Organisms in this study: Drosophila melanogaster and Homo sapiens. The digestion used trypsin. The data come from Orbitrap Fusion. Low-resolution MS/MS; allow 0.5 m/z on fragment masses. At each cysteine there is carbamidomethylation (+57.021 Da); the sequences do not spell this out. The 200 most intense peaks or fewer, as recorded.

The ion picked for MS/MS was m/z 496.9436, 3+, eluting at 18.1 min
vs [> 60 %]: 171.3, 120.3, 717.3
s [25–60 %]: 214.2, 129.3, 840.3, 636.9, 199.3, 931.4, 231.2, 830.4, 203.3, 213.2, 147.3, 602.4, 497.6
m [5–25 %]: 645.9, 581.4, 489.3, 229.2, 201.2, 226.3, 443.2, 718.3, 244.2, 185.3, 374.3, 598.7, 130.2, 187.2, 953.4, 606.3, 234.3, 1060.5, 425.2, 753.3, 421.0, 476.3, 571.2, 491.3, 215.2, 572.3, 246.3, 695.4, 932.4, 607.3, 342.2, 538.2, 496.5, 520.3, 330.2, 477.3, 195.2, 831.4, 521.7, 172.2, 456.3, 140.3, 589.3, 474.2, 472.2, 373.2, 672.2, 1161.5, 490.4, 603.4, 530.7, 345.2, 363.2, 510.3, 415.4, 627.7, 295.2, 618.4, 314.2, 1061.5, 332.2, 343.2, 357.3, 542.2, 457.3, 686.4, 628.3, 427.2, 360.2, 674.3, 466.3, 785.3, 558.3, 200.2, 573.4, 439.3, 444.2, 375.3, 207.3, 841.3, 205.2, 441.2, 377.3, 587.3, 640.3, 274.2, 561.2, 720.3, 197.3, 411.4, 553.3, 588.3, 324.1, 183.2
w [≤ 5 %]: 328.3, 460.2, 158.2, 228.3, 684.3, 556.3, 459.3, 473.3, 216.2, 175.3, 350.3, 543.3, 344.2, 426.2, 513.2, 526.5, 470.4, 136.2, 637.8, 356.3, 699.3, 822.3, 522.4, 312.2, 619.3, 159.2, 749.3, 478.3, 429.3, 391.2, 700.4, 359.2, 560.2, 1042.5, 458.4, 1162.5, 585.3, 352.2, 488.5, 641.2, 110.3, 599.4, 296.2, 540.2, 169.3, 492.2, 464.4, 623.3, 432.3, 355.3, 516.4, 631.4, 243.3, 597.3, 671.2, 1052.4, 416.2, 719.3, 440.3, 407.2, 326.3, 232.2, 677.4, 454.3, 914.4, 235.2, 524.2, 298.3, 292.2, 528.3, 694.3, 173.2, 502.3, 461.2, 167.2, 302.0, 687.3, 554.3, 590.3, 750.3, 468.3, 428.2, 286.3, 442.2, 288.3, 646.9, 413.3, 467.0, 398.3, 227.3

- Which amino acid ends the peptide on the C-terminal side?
  K, that is, lysine.

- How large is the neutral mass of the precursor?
  1487.809 Da, from (m/z − 1.00728) × 3.

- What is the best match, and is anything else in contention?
  * VVETETIDLDKVK (99%)

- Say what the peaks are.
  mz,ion
147.3,y(1)
171.3,a(2)
199.3,b(2)
229.2,y(2)-17
246.3,y(2)
328.3,b(3)
330.2,b(6)^2+
374.3,y(3)
375.3,y(3) isotope
429.3,b(4)
472.2,y(4)-17
489.3,y(4)
490.4,y(4) isotope
581.4,y(10)^2+
602.4,y(5)
603.4,y(5) isotope
636.9,y(11)-18^2+
645.9,y(11)^2+
672.2,b(12)^2+
695.4,y(12)^2+
717.3,y(6)
718.3,y(6) isotope
830.4,y(7)
831.4,y(7) isotope
931.4,y(8)
932.4,y(8) isotope
1060.5,y(9)
1061.5,y(9) isotope

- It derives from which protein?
  Serrate RNA effector molecule homolog (Ars2, Q9V9K7, Drosophila melanogaster), residues 492 to 504; the same sequence is also encoded elsewhere (other genes: 1).

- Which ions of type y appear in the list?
  y1, y2, y3, y4, y5, y6, y7, y8, y9, y10, y11 and y12.